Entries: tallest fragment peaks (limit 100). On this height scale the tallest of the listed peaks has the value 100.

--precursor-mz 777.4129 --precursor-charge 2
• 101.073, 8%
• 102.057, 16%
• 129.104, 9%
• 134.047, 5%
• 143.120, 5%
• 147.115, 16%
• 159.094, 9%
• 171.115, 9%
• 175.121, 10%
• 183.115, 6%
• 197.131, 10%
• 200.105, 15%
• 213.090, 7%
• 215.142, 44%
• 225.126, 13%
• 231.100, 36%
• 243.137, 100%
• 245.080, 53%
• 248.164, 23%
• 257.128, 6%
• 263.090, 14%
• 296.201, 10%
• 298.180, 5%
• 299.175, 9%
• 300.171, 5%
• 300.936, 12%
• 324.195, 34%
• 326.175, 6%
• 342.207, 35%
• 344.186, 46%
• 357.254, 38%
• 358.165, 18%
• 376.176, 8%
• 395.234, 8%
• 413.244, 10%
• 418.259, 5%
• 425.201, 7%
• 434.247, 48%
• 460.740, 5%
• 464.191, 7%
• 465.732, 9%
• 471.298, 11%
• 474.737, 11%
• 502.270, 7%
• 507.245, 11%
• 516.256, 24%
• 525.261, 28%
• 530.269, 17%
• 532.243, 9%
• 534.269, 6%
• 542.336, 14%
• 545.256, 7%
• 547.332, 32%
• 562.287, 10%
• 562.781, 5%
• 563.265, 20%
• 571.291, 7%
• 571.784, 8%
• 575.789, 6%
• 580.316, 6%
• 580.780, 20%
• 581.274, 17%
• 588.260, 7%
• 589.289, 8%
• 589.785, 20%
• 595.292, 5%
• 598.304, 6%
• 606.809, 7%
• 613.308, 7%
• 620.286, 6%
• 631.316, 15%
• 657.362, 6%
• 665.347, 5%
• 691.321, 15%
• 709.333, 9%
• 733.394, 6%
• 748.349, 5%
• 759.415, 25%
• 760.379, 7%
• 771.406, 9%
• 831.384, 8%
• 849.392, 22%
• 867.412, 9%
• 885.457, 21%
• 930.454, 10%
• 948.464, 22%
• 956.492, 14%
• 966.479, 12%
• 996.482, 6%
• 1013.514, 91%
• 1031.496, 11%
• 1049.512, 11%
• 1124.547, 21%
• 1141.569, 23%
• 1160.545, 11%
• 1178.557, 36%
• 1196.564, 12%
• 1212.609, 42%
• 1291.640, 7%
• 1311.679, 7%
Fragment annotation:
  243.137 b2
  1013.514 y10
  215.142 a2
  1212.609 y12
  357.254 y3
  342.207 b3
  324.195 b3-H2O
  1141.569 y11
  1124.547 y11-NH3
  885.457 y8
  147.115 y1
  102.057 a1
  956.492 y9
  542.336 y5
  225.126 b2-H2O
  471.298 y4
  562.287 y11-H2O(2+)
  413.244 b4
  771.406 y7
  299.175 internal VAQ
  129.104 y1-H2O
  395.234 b4-H2O
  101.073 immonium Q
  606.809 y12(2+)
  1311.679 y13
  571.291 y11(2+)
  580.316 b6-H2O
  996.482 y10-NH3
  257.128 internal AQG
  657.362 y6
  562.781 y11-NH3(2+)
Candidate sequences:
  ELVAQGANNDANPLK | 99%
PTMs: none; Molecular formula: C65H108N20O24; Precursor error: +17.2 ppm; Cleavages seen: 12 of 14; Observed mass: 1552.811 Da; Residues whose order the peaks leave open: E1-L2, P13-L14

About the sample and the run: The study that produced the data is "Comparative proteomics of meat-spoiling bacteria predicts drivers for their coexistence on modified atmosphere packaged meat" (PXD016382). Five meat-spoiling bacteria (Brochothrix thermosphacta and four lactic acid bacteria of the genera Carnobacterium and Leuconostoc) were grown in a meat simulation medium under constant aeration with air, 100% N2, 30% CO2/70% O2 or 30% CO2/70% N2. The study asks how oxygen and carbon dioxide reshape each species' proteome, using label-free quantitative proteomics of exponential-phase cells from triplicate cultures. Cleaved with trypsin. Setup: Q Exactive HF-X, HCD.